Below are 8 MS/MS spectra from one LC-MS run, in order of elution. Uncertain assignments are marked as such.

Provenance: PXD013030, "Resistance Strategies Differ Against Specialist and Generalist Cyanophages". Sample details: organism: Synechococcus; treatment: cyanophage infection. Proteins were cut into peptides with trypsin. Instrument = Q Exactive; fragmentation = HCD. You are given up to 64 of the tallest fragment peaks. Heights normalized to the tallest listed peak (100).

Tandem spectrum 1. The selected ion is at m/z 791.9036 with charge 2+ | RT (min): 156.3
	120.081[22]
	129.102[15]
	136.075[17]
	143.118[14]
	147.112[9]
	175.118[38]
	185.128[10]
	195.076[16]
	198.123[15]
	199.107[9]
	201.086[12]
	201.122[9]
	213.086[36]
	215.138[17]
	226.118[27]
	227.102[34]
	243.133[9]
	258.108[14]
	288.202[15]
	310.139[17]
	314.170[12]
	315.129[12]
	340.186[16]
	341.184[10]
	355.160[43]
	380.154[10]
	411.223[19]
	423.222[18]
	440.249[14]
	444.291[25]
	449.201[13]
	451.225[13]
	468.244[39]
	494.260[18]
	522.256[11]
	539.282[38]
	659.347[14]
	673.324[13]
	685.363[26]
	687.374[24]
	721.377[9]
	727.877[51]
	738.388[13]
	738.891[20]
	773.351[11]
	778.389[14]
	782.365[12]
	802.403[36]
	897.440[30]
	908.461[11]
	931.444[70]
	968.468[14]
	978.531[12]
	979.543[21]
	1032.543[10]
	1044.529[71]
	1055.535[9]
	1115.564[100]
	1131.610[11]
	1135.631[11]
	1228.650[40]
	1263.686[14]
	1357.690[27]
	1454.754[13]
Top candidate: AGELRTGHQRTGSGR [60%]
Interpreted peaks:
	120.081[22] "?"
	129.102[15] "?"
	136.075[17] "?"
	143.118[14] "?"
	147.112[9] "?"
	175.118[38] "y1"
	185.128[10] "?"
	195.076[16] "?"
	198.123[15] "?"
	199.107[9] "?"
	201.086[12] "?"
	201.122[9] "?"
	213.086[36] "?"
	215.138[17] "?"
	226.118[27] "?"
	227.102[34] "?"
	243.133[9] "?"
	258.108[14] "b3"
	288.202[15] "?"
	310.139[17] "?"
	314.170[12] "?"
	315.129[12] "?"
	340.186[16] "?"
	341.184[10] "?"
	355.160[43] "?"
	380.154[10] "?"
	411.223[19] "?"
	423.222[18] "?"
	440.249[14] "?"
	444.291[25] "?"
	449.201[13] "?"
	451.225[13] "?"
	468.244[39] "?"
	494.260[18] "?"
	522.256[11] "?"
	539.282[38] "?"
	659.347[14] "?"
	673.324[13] "?"
	685.363[26] "b7"
	687.374[24] "?"
	721.377[9] "?"
	727.877[51] "y13^2"
	738.388[13] "?"
	738.891[20] "?"
	773.351[11] "?"
	778.389[14] "?"
	782.365[12] "?"
	802.403[36] "?"
	897.440[30] "?"
	908.461[11] "?"
	931.444[70] "?"
	968.468[14] "?"
	978.531[12] "?"
	979.543[21] "?"
	1032.543[10] "?"
	1044.529[71] "?"
	1055.535[9] "?"
	1115.564[100] "?"
	1131.610[11] "?"
	1135.631[11] "?"
	1228.650[40] "?"
	1263.686[14] "?"
	1357.690[27] "?"
	1454.754[13] "y13"

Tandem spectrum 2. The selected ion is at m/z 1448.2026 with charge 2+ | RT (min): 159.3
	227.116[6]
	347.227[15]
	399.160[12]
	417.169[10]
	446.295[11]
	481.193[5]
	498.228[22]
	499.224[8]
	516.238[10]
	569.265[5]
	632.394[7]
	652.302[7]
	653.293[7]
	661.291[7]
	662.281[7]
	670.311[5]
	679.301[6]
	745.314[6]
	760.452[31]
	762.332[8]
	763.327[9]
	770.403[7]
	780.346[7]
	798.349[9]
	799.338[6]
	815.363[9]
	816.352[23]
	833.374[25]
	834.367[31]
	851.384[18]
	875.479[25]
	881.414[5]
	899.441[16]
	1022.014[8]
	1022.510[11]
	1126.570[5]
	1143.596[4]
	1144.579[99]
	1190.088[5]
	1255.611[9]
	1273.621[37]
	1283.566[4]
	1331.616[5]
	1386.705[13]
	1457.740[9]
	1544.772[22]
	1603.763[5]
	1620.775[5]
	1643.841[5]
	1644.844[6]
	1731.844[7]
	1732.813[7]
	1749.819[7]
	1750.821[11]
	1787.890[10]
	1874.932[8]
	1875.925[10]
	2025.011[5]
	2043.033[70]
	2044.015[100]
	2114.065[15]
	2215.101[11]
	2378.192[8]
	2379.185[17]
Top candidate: SNNTVYTAPASGSVSAIEPGDN(deam)GASVVTVK isolated at M+2 [90%]
Modified residues: deamidation on N22; Formula: C122H197N33O48; Calculated mass: 2892.3989 Da; Share of listed intensity explained: 62%; Backbone bonds with an ion: 18 of 29; Residues the ladder does not order: S1-T4, P9-A10, G12-S13, P19-D21, G23-A24, S25-V26, T28-K30
Interpreted peaks:
	227.116[6] "?"
	347.227[15] "y3"
	399.160[12] "b4-H2O"
	417.169[10] "b4"
	446.295[11] "y4"
	481.193[5] "?"
	498.228[22] "b5-H2O"
	499.224[8] "?"
	516.238[10] "b5"
	569.265[5] "?"
	632.394[7] "y6"
	652.302[7] "?"
	653.293[7] "?"
	661.291[7] "b6-H2O"
	662.281[7] "b6-NH3"
	670.311[5] "?"
	679.301[6] "b6"
	745.314[6] "?"
	760.452[31] "y8"
	762.332[8] "b7-H2O"
	763.327[9] "b7-NH3"
	770.403[7] "?"
	780.346[7] "b7"
	798.349[9] "?"
	799.338[6] "?"
	815.363[9] "?"
	816.352[23] "?"
	833.374[25] "b8-H2O"
	834.367[31] "b8-NH3"
	851.384[18] "b8"
	875.479[25] "y9"
	881.414[5] "?"
	899.441[16] "?"
	1022.014[8] "y22^2"
	1022.510[11] "y22^2 iso1"
	1126.570[5] "y12-H2O"
	1143.596[4] "?"
	1144.579[99] "y12"
	1190.088[5] "?"
	1255.611[9] "y13-H2O"
	1273.621[37] "y13"
	1283.566[4] "?"
	1331.616[5] "b14-H2O"
	1386.705[13] "y14"
	1457.740[9] "y15"
	1544.772[22] "y16"
	1603.763[5] "b17-NH3"
	1620.775[5] "b17"
	1643.841[5] "y17"
	1644.844[6] "y17 iso1"
	1731.844[7] "?"
	1732.813[7] "?"
	1749.819[7] "b18"
	1750.821[11] "b18 iso1"
	1787.890[10] "y19"
	1874.932[8] "y20"
	1875.925[10] "y20 iso1"
	2025.011[5] "y22-H2O"
	2043.033[70] "?"
	2044.015[100] "?"
	2114.065[15] "y23"
	2215.101[11] "y24"
	2378.192[8] "?"
	2379.185[17] "?"

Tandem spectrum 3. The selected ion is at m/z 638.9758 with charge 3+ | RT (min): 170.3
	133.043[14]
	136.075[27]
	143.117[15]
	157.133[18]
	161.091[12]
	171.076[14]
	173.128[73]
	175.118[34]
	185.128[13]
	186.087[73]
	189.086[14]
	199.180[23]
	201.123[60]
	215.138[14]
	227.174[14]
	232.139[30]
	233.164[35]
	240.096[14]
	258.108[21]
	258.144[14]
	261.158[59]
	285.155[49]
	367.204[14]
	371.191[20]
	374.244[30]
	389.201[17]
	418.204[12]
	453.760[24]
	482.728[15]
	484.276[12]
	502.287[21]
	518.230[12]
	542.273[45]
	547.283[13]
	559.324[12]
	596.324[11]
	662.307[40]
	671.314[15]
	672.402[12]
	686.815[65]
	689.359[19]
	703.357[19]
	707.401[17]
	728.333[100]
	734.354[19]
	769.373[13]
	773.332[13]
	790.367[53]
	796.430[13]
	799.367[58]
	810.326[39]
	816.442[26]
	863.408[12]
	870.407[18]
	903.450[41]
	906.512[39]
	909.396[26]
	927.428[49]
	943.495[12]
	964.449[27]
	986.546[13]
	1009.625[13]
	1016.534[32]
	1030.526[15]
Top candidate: ANVVGTPGSGFGAAGEGYFR isolated at M+1 [99%]
Modified residues: none; Formula: C85H124N24O27; Calculated mass: 1912.9068 Da; Share of listed intensity explained: 34%; Backbone bonds with an ion: 10 of 19; Residues the ladder does not order: A1-N2, V4-T6, P7-F11, G17-F19
Interpreted peaks:
	133.043[14] "?"
	136.075[27] "imm Y"
	143.117[15] "?"
	157.133[18] "?"
	161.091[12] "?"
	171.076[14] "?"
	173.128[73] "?"
	175.118[34] "y1"
	185.128[13] "?"
	186.087[73] "b2"
	189.086[14] "?"
	199.180[23] "?"
	201.123[60] "?"
	215.138[14] "?"
	227.174[14] "?"
	232.139[30] "?"
	233.164[35] "?"
	240.096[14] "AGE-H2O internal"
	258.108[21] "AGE internal"
	258.144[14] "VGT internal"
	261.158[59] "?"
	285.155[49] "b3"
	367.204[14] "?"
	371.191[20] "?"
	374.244[30] "?"
	389.201[17] "?"
	418.204[12] "?"
	453.760[24] "?"
	482.728[15] "?"
	484.276[12] "?"
	502.287[21] "?"
	518.230[12] "?"
	542.273[45] "y4"
	547.283[13] "?"
	559.324[12] "?"
	596.324[11] "?"
	662.307[40] "?"
	671.314[15] "y5"
	672.402[12] "?"
	686.815[65] "y14^2"
	689.359[19] "?"
	703.357[19] "?"
	707.401[17] "?"
	728.333[100] "y6"
	734.354[19] "?"
	769.373[13] "?"
	773.332[13] "?"
	790.367[53] "?"
	796.430[13] "?"
	799.367[58] "y7"
	810.326[39] "?"
	816.442[26] "?"
	863.408[12] "?"
	870.407[18] "y8"
	903.450[41] "?"
	906.512[39] "?"
	909.396[26] "?"
	927.428[49] "y9"
	943.495[12] "?"
	964.449[27] "?"
	986.546[13] "?"
	1009.625[13] "?"
	1016.534[32] "?"
	1030.526[15] "?"

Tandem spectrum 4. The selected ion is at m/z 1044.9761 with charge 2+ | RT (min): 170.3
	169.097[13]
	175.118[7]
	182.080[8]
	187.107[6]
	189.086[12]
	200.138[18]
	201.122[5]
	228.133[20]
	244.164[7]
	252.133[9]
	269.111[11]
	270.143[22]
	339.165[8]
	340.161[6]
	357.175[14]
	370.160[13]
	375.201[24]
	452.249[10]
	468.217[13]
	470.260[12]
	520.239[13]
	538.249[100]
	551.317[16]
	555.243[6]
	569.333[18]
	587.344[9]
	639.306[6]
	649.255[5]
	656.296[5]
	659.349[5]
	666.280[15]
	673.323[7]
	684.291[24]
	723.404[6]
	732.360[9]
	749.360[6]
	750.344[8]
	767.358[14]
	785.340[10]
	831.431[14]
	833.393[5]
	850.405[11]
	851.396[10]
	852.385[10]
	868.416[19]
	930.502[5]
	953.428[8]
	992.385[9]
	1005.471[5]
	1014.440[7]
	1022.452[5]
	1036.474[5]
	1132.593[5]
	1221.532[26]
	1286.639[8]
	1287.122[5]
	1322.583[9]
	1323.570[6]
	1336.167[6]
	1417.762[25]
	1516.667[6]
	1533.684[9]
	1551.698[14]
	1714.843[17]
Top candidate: NIFYTGATPNQQSEPATSY [98%]
Modified residues: none; Formula: C92H133N23O33; Calculated mass: 2087.9436 Da; Error: -2.9 ppm; Share of listed intensity explained: 57%; Backbone bonds with an ion: 9 of 18; Residues the ladder does not order: N1-I2, Y4-T5, G6-A7, P9-E14, P15-A16
Interpreted peaks:
	169.097[13] "PA internal"
	175.118[7] "?"
	182.080[8] "y1"
	187.107[6] "?"
	189.086[12] "TS internal"
	200.138[18] "a2"
	201.122[5] "?"
	228.133[20] "b2"
	244.164[7] "?"
	252.133[9] "ATP-H2O internal"
	269.111[11] "y2"
	270.143[22] "ATP internal"
	339.165[8] "?"
	340.161[6] "PNQ internal"
	357.175[14] "PATS internal"
	370.160[13] "y3"
	375.201[24] "b3"
	452.249[10] "?"
	468.217[13] "PNQQ internal"
	470.260[12] "?"
	520.239[13] "y5-H2O"
	538.249[100] "y5"
	551.317[16] "?"
	555.243[6] "?"
	569.333[18] "?"
	587.344[9] "?"
	639.306[6] "b5"
	649.255[5] "?"
	656.296[5] "?"
	659.349[5] "?"
	666.280[15] "?"
	673.323[7] "?"
	684.291[24] "PNQQSE internal"
	723.404[6] "?"
	732.360[9] "?"
	749.360[6] "b7-H2O"
	750.344[8] "b7-NH3"
	767.358[14] "?"
	785.340[10] "?"
	831.431[14] "?"
	833.393[5] "?"
	850.405[11] "b8-H2O"
	851.396[10] "b8-NH3"
	852.385[10] "?"
	868.416[19] "b8"
	930.502[5] "?"
	953.428[8] "?"
	992.385[9] "?"
	1005.471[5] "?"
	1014.440[7] "?"
	1022.452[5] "?"
	1036.474[5] "?"
	1132.593[5] "?"
	1221.532[26] "y11"
	1286.639[8] "?"
	1287.122[5] "?"
	1322.583[9] "y12"
	1323.570[6] "?"
	1336.167[6] "?"
	1417.762[25] "?"
	1516.667[6] "?"
	1533.684[9] "b14-H2O"
	1551.698[14] "b14"
	1714.843[17] "?"

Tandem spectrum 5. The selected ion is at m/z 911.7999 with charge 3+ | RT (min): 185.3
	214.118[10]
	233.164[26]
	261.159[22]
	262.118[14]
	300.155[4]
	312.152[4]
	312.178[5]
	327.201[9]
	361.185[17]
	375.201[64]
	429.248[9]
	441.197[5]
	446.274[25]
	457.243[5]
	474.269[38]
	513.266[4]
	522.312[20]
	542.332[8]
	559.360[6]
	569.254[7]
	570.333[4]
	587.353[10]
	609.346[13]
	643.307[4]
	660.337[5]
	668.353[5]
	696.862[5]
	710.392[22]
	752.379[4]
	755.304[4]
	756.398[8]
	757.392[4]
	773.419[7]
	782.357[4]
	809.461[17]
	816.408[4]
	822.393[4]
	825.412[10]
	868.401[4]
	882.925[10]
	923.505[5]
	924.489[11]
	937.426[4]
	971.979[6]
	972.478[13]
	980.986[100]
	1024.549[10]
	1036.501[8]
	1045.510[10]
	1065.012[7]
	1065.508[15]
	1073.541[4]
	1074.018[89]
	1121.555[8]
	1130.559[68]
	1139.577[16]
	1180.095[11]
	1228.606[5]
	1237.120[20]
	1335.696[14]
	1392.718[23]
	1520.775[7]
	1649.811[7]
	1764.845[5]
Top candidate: IFNVLGEPVDEQGPVN(deam)TNVTSPIHR [90%]; alternatively IFNVLGEPVDEQGPVNTN(deam)VTSPIHR [10%]
Modified residues: deamidation on N16; Formula: C120H189N33O40; Calculated mass: 2732.3770 Da; Error: +0.3 ppm; Share of listed intensity explained: 90%; Backbone bonds with an ion: 19 of 24; Residues the ladder does not order: I1-F2, P8-V9, P14-V15, P22-I23, H24-R25
Interpreted peaks (first sequence):
	214.118[10] "NV internal"
	233.164[26] "a2"
	261.159[22] "b2"
	262.118[14] "FN internal"
	300.155[4] "LGE internal"
	312.152[4] "PVD internal"
	312.178[5] "y2"
	327.201[9] "NVL internal"
	361.185[17] "FNV internal"
	375.201[64] "b3"
	429.248[9] "?"
	441.197[5] "EPVD internal"
	446.274[25] "a4"
	457.243[5] "b4-NH3"
	474.269[38] "b4"
	513.266[4] "?"
	522.312[20] "y4"
	542.332[8] "?"
	559.360[6] "a5"
	569.254[7] "PVDEQ internal"
	570.333[4] "?"
	587.353[10] "b5"
	609.346[13] "y5"
	643.307[4] "?"
	660.337[5] "?"
	668.353[5] "y12^2"
	696.862[5] "y13^2"
	710.392[22] "y6"
	752.379[4] "y14-NH3^2"
	755.304[4] "?"
	756.398[8] "?"
	757.392[4] "?"
	773.419[7] "b7"
	782.357[4] "?"
	809.461[17] "y7"
	816.408[4] "y15-H2O^2"
	822.393[4] "?"
	825.412[10] "y15^2"
	868.401[4] "?"
	882.925[10] "y16^2"
	923.505[5] "y8"
	924.489[11] "?"
	937.426[4] "?"
	971.979[6] "y18-H2O^2"
	972.478[13] "y18-NH3^2"
	980.986[100] "y18^2"
	1024.549[10] "y9"
	1036.501[8] "y19-H2O^2"
	1045.510[10] "y19^2"
	1065.012[7] "y20-H2O^2"
	1065.508[15] "y20-NH3^2"
	1073.541[4] "?"
	1074.018[89] "y20^2"
	1121.555[8] "?"
	1130.559[68] "y21^2"
	1139.577[16] "y10"
	1180.095[11] "y22^2"
	1228.606[5] "y23-NH3^2"
	1237.120[20] "y23^2"
	1335.696[14] "y12"
	1392.718[23] "y13"
	1520.775[7] "y14"
	1649.811[7] "y15"
	1764.845[5] "y16"

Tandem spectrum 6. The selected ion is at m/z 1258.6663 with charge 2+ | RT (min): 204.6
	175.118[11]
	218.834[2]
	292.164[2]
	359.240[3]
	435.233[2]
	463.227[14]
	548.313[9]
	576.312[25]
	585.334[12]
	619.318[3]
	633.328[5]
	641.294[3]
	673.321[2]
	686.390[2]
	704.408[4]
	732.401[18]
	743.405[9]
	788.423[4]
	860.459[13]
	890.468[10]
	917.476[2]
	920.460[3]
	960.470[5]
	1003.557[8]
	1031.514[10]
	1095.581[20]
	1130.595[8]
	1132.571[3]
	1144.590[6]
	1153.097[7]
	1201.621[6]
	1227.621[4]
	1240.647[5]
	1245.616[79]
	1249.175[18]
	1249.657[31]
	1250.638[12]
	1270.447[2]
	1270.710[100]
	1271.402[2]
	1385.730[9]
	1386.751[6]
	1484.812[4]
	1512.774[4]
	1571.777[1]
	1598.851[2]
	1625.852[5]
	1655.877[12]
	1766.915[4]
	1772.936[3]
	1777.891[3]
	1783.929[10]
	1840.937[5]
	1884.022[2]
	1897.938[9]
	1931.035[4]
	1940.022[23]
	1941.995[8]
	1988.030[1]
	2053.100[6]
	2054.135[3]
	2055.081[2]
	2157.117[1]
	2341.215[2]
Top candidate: LPDHIGVQGNVDPGLLFGTPEAIR isolated at M+1 [99%]
Modified residues: none; Formula: C113H179N31O34; Calculated mass: 2514.3231 Da; Share of listed intensity explained: 86%; Backbone bonds with an ion: 19 of 23; Residues the ladder does not order: P13-L15, P20-E21, A22-I23
Interpreted peaks:
	175.118[11] "y1"
	218.834[2] "?"
	292.164[2] "?"
	359.240[3] "y3"
	435.233[2] "a4"
	463.227[14] "b4"
	548.313[9] "a5"
	576.312[25] "b5"
	585.334[12] "y5"
	619.318[3] "PDHIGV internal"
	633.328[5] "b6"
	641.294[3] "?"
	673.321[2] "?"
	686.390[2] "y6"
	704.408[4] "a7"
	732.401[18] "b7"
	743.405[9] "y7"
	788.423[4] "?"
	860.459[13] "b8"
	890.468[10] "y8"
	917.476[2] "b9"
	920.460[3] "?"
	960.470[5] "?"
	1003.557[8] "y9"
	1031.514[10] "b10"
	1095.581[20] "y21^2"
	1130.595[8] "b11"
	1132.571[3] "?"
	1144.590[6] "y22-NH3^2"
	1153.097[7] "y22^2"
	1201.621[6] "y23^2"
	1227.621[4] "b12-H2O"
	1240.647[5] "?"
	1245.616[79] "b12"
	1249.175[18] "prec-H2O^2"
	1249.657[31] "prec-NH3^2"
	1250.638[12] "?"
	1270.447[2] "?"
	1270.710[100] "y12"
	1271.402[2] "?"
	1385.730[9] "y13"
	1386.751[6] "?"
	1484.812[4] "y14"
	1512.774[4] "b15"
	1571.777[1] "?"
	1598.851[2] "y15"
	1625.852[5] "b16"
	1655.877[12] "y16"
	1766.915[4] "y17-NH3"
	1772.936[3] "b17"
	1777.891[3] "?"
	1783.929[10] "y17"
	1840.937[5] "?"
	1884.022[2] "?"
	1897.938[9] "?"
	1931.035[4] "?"
	1940.022[23] "y19"
	1941.995[8] "?"
	1988.030[1] "?"
	2053.100[6] "y20"
	2054.135[3] "?"
	2055.081[2] "?"
	2157.117[1] "b21"
	2341.215[2] "b23"

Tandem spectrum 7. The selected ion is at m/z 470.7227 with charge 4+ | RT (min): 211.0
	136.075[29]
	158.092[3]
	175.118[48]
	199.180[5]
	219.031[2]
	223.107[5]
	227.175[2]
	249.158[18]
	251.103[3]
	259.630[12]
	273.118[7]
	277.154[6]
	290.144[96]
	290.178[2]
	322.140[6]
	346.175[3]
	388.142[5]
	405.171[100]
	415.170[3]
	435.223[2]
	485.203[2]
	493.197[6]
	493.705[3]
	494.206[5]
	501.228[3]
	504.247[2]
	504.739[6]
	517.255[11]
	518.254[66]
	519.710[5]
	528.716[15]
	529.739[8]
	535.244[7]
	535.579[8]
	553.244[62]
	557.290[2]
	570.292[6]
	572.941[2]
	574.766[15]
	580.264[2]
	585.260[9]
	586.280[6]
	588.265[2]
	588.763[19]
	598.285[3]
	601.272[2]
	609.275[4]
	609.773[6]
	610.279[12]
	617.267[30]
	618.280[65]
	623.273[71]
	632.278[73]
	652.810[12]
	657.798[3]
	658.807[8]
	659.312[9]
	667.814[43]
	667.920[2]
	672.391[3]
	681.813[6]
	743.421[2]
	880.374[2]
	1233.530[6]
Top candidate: YISYALLAGDASVLDDR and a calcium ion in place of two protons (+37.947 Da), position not fixed by the fragments [90%]
Interpreted peaks:
	136.075[29] "imm Y"
	158.092[3] "y1-NH3"
	175.118[48] "y1"
	199.180[5] "LL-CO internal"
	219.031[2] "?"
	223.107[5] "SY-CO internal"
	227.175[2] "LL internal"
	249.158[18] "a2"
	251.103[3] "SY internal"
	259.630[12] "y4^2"
	273.118[7] "y2-NH3"
	277.154[6] "b2"
	290.144[96] "y2"
	290.178[2] "?"
	322.140[6] "SYA internal"
	346.175[3] "b3-H2O"
	388.142[5] "y3-NH3"
	405.171[100] "y3"
	415.170[3] "?"
	435.223[2] "ISYA internal"
	485.203[2] "?"
	493.197[6] "y9^2"
	493.705[3] "?"
	494.206[5] "?"
	501.228[3] "y4-NH3"
	504.247[2] "?"
	504.739[6] "?"
	517.255[11] "?"
	518.254[66] "y4"
	519.710[5] "y10-H2O^2"
	528.716[15] "y10^2"
	529.739[8] "?"
	535.244[7] "?"
	535.579[8] "?"
	553.244[62] "?"
	557.290[2] "?"
	570.292[6] "a5"
	572.941[2] "?"
	574.766[15] "?"
	580.264[2] "?"
	585.260[9] "y11^2"
	586.280[6] "?"
	588.265[2] "?"
	588.763[19] "?"
	598.285[3] "b5"
	601.272[2] "?"
	609.275[4] "?"
	609.773[6] "?"
	610.279[12] "?"
	617.267[30] "?"
	618.280[65] "?"
	623.273[71] "?"
	632.278[73] "?"
	652.810[12] "?"
	657.798[3] "?"
	658.807[8] "?"
	659.312[9] "?"
	667.814[43] "?"
	667.920[2] "?"
	672.391[3] "?"
	681.813[6] "?"
	743.421[2] "?"
	880.374[2] "?"
	1233.530[6] "?"

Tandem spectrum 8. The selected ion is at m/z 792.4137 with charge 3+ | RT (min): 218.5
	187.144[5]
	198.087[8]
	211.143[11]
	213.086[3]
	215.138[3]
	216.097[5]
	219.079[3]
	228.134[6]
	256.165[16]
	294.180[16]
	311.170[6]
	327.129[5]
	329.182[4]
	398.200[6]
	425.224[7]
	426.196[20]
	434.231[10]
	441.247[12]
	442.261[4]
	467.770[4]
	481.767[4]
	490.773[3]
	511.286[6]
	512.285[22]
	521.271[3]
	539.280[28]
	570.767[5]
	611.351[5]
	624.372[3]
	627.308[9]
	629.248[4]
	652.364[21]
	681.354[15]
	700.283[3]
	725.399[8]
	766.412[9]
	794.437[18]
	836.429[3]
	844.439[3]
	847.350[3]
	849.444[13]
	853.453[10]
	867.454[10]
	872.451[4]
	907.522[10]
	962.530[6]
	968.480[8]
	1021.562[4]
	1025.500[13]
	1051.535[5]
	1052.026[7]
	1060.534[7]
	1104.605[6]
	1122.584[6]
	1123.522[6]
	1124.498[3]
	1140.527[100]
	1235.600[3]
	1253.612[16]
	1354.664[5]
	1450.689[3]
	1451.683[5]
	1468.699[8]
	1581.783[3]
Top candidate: AALPDGGVIINTLN(deam)GDQNVAFFK [99%]
Modified residues: deamidation on N14; Formula: C107H167N27O34; Calculated mass: 2374.2169 Da; Error: +1.0 ppm; Share of listed intensity explained: 76%; Backbone bonds with an ion: 15 of 22; Residues the ladder does not order: A1-L3, P4-V8, F22-K23
Interpreted peaks:
	187.144[5] "TL-CO internal"
	198.087[8] "NT-H2O internal"
	211.143[11] "LP internal"
	213.086[3] "PD internal"
	215.138[3] "TL internal"
	216.097[5] "NT internal"
	219.079[3] "?"
	228.134[6] "IN internal"
	256.165[16] "b3"
	294.180[16] "y2"
	311.170[6] "INT-H2O internal"
	327.129[5] "PDGG internal"
	329.182[4] "INT internal"
	398.200[6] "?"
	425.224[7] "?"
	426.196[20] "PDGGV internal"
	434.231[10] "?"
	441.247[12] "y3"
	442.261[4] "IINT internal"
	467.770[4] "?"
	481.767[4] "?"
	490.773[3] "?"
	511.286[6] "?"
	512.285[22] "y4"
	521.271[3] "?"
	539.280[28] "PDGGVI internal"
	570.767[5] "y10^2"
	611.351[5] "y5"
	624.372[3] "?"
	627.308[9] "y11^2"
	629.248[4] "?"
	652.364[21] "?"
	681.354[15] "b8"
	700.283[3] "?"
	725.399[8] "y6"
	766.412[9] "?"
	794.437[18] "b9"
	836.429[3] "y7-NH3"
	844.439[3] "?"
	847.350[3] "?"
	849.444[13] "?"
	853.453[10] "y7"
	867.454[10] "?"
	872.451[4] "?"
	907.522[10] "b10"
	962.530[6] "?"
	968.480[8] "y8"
	1021.562[4] "b11"
	1025.500[13] "y9"
	1051.535[5] "y20-H2O^2"
	1052.026[7] "y20-NH3^2"
	1060.534[7] "y20^2"
	1104.605[6] "b12-H2O"
	1122.584[6] "?"
	1123.522[6] "?"
	1124.498[3] "?"
	1140.527[100] "y10"
	1235.600[3] "y11-H2O"
	1253.612[16] "y11"
	1354.664[5] "y12"
	1450.689[3] "y13-H2O"
	1451.683[5] "y13-NH3"
	1468.699[8] "y13"
	1581.783[3] "y14"